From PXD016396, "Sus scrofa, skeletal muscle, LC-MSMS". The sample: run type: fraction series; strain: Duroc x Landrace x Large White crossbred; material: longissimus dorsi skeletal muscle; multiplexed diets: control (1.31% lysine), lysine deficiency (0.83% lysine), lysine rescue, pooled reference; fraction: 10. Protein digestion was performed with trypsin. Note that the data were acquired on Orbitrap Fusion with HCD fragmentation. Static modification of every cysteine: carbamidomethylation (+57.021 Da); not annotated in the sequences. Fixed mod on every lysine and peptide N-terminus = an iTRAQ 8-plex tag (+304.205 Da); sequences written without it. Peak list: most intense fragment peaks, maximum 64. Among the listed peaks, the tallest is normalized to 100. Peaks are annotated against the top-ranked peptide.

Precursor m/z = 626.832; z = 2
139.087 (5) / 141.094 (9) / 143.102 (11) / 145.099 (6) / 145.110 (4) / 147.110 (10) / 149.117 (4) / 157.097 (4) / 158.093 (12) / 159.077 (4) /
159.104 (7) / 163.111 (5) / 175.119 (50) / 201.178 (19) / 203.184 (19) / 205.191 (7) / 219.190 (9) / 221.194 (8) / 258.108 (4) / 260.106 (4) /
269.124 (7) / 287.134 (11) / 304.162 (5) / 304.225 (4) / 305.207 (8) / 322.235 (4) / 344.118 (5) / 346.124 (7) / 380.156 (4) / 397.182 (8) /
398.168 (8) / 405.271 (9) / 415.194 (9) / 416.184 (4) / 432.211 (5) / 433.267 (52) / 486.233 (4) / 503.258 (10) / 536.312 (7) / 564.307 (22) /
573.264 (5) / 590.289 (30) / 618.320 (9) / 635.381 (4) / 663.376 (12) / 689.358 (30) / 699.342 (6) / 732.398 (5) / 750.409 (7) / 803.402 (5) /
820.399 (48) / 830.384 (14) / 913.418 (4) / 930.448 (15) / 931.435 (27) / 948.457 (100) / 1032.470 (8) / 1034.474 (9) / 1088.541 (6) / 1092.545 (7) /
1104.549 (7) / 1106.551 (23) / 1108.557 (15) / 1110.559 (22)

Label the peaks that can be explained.
- 175.119: y1
- 304.162: y2
- 503.258: y4
- 590.289: y5
- 689.358: y6
- 820.399: y7
- 433.267: b1
- 564.307: b2
- 663.376: b3
- 750.409: b4
- 158.093: y1-NH3
- 287.134: y2-NH3
- 415.194: y3-NH3
- 486.233: y4-NH3
- 573.264: y5-NH3
- 732.398: b4-H2O
- 536.312: a2
- 635.381: a3
- 618.320: precursor-NH3++
- 159.077: SA internal
- 258.108: QE internal

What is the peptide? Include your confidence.
QMVSAQER
Confidence: very strong